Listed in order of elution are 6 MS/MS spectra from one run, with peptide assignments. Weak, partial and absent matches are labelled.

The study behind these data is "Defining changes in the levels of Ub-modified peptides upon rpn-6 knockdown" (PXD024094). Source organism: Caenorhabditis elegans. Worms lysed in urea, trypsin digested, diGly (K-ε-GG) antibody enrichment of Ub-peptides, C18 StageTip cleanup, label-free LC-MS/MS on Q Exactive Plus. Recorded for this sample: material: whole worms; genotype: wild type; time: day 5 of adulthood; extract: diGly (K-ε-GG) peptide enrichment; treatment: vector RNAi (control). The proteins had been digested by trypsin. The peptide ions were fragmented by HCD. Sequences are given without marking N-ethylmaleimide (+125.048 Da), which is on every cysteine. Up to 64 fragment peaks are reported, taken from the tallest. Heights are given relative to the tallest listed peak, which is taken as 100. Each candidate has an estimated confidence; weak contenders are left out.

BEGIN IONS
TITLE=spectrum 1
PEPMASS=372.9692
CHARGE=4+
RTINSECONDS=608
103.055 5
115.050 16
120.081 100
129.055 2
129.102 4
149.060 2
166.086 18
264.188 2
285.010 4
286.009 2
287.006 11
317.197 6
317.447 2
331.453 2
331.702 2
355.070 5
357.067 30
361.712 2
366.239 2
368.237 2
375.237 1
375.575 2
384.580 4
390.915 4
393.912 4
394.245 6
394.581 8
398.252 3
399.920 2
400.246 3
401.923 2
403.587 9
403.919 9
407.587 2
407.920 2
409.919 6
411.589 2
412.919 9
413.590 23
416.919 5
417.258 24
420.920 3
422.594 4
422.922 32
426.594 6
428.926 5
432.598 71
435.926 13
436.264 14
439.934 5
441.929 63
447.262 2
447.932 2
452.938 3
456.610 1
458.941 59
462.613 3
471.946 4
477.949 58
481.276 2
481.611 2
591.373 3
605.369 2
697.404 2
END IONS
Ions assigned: none
Potential peptides: no peptide assigned
Observed mass: 1487.848 Da

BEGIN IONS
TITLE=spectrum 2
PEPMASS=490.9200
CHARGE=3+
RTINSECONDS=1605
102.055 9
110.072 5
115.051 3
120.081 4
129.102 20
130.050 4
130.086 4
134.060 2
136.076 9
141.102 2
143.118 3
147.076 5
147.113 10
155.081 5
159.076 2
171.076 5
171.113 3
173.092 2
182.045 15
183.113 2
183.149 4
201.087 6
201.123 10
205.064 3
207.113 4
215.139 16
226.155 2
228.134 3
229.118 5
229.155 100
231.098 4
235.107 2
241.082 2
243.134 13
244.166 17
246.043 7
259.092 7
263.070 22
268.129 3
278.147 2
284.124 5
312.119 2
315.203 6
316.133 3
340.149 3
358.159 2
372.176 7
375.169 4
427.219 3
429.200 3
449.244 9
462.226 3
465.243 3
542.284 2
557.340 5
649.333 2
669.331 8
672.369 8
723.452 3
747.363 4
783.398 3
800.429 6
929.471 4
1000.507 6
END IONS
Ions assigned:
- 147.113: y1 +K
- 244.166: y2 +P
- 315.203: y3 +A
- 557.340: y4 +K[+114.0429]
- 672.369: y5 +D
- 800.429: y6 +Q
- 929.471: y7 +E
- 465.243: y7++
- 1000.507: y8 +A
- 243.134: b2 +IE
- 372.176: b3 +E
- 542.284: b5 +VA
- 129.102: y1-H2O
- 130.086: y1-NH3
- 226.155: y2-H2O
- 783.398: y6-NH3
- 215.139: a2
- 340.149: internal EEV-H2O
- 358.159: internal EEV
- 429.200: internal EEVA
- 102.055: E immonium
Potential peptides:
#1 IEEVAEQDK[+114.0429]APK	99%
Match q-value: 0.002; Organism: Caenorhabditis elegans; Observed mass: 1469.738 Da; Order not shown by the fragments: I1-E2

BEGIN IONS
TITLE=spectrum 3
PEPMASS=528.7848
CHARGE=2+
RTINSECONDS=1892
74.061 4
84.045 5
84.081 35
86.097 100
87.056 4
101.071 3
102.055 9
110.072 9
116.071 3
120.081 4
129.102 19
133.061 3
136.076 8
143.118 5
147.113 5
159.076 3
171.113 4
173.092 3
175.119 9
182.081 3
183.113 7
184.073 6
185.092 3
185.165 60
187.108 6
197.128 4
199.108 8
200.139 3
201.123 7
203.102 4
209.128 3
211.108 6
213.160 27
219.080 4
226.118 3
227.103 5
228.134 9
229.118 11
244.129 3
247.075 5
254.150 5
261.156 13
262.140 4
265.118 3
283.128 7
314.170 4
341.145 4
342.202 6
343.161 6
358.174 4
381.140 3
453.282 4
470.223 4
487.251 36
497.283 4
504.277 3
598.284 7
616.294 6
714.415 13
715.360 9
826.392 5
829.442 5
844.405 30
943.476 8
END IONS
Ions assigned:
- 147.113: y1 +K
- 261.156: y2 +N
- 487.251: y4 +PE
- 244.129: y4++
- 616.294: y5 +E
- 715.360: y6 +V
- 844.405: y7 +E
- 943.476: y8 +V
- 213.160: b2 +IV
- 342.202: b3 +E
- 129.102: y1-H2O
- 470.223: y4-NH3
- 598.284: y5-H2O
- 826.392: y7-H2O
- 185.165: a2
- 199.108: internal EP-CO
- 201.123: internal VE-CO
- 211.108: internal VE-H2O
- 227.103: internal EP
- 229.118: internal VE
- 341.145: internal PEN
- 84.045: E-H2O immonium
- 84.081: K-NH3 immonium
- 86.097: L/I immonium
- 87.056: N immonium
- 102.055: E immonium
Potential peptides:
#1 IVEVEPENK	95%
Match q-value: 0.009; Organism: Caenorhabditis elegans; Observed mass: 1055.555 Da; Order not shown by the fragments: P6-E7

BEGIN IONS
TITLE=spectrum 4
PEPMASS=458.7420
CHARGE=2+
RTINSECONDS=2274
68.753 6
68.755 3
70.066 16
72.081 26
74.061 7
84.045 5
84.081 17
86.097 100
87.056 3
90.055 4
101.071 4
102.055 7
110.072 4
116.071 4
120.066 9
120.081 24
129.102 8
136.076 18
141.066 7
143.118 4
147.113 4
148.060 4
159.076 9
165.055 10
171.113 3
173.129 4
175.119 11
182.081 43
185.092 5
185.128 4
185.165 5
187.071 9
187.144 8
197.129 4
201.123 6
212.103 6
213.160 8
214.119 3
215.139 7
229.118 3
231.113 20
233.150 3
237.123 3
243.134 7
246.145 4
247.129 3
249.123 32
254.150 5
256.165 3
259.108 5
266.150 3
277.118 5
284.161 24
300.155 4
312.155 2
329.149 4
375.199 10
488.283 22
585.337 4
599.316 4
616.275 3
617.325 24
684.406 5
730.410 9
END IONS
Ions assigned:
- 175.119: y1 +R
- 375.199: y3 +AE
- 488.283: y4 +L
- 617.325: y5 +E
- 730.410: y6 +I
- 187.071: b2 +AD
- 300.155: b3 +I
- 599.316: y5-H2O
- 159.076: a2
- 84.045: E-H2O immonium
- 86.097: L/I immonium
- 102.055: E immonium
Potential peptides:
#1 ADIELAER	80%
Observed mass: 915.469 Da

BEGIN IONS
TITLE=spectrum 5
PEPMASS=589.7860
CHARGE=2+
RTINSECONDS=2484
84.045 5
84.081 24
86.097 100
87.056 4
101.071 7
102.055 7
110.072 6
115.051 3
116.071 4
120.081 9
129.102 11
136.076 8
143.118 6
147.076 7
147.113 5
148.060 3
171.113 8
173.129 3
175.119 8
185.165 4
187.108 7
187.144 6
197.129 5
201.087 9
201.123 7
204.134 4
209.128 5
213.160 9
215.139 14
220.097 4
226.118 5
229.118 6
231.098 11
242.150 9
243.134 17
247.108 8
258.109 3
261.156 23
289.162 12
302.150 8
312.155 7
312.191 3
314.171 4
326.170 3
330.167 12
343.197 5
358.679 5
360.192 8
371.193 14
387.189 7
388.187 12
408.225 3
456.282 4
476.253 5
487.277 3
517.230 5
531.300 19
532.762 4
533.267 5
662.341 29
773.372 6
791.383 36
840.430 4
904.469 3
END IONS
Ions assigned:
- 175.119: y1 +R
- 289.162: y2 +N
- 531.300: y3 +K[+114.0429]
- 662.341: y4 +M
- 791.383: y5 +E
- 904.469: y6 +I
- 388.187: b3 +[-17.0265]-QYI
- 517.230: b4 +E
- 773.372: y5-H2O
- 387.189: y5-H2O++
- 84.045: a1
- 247.108: a2
- 360.192: a3
- 215.139: internal IE-CO
- 243.134: internal IE
- 86.097: L/I immonium
- 87.056: N immonium
- 101.071: Q immonium
- 102.055: E immonium
- 136.076: Y immonium
Potential peptides:
#1 [-17.0265]-QYIEMK[+114.0429]NR	90%
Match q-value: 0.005; Organism: Caenorhabditis elegans; Observed mass: 1177.557 Da; Order not shown by the fragments: Q1-Y2

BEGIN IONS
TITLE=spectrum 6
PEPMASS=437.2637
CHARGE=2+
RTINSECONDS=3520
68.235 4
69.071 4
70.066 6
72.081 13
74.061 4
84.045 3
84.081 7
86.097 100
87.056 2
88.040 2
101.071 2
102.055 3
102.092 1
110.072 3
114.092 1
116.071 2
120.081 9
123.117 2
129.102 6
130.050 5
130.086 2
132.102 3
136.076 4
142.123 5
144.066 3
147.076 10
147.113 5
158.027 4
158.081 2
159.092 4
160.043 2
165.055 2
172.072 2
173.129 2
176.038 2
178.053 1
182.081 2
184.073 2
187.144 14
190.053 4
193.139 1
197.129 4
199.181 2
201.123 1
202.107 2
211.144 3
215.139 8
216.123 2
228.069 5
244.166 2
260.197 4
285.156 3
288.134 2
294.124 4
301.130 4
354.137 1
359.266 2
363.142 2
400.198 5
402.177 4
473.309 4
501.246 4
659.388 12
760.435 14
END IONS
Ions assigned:
- 147.113: y1 +K
- 260.197: y2 +I
- 359.266: y3 +V
- 473.309: y4 +N
- 659.388: y5 +W
- 760.435: y6 +T
- 215.139: b2 +IT
- 129.102: y1-H2O
- 130.086: y1-NH3
- 197.129: b2-H2O
- 187.144: a2
- 288.134: internal TW
- 301.130: internal WN
- 400.198: internal WNV
- 402.177: internal TWN
- 501.246: internal TWNV
- 72.081: V immonium
- 74.061: T immonium
- 84.081: K-NH3 immonium
- 86.097: L/I immonium
- 87.056: N immonium
- 159.092: W immonium
Potential peptides:
#1 ITWNVIK	95%
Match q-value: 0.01; Organism: Caenorhabditis elegans; Observed mass: 872.513 Da; Order not shown by the fragments: none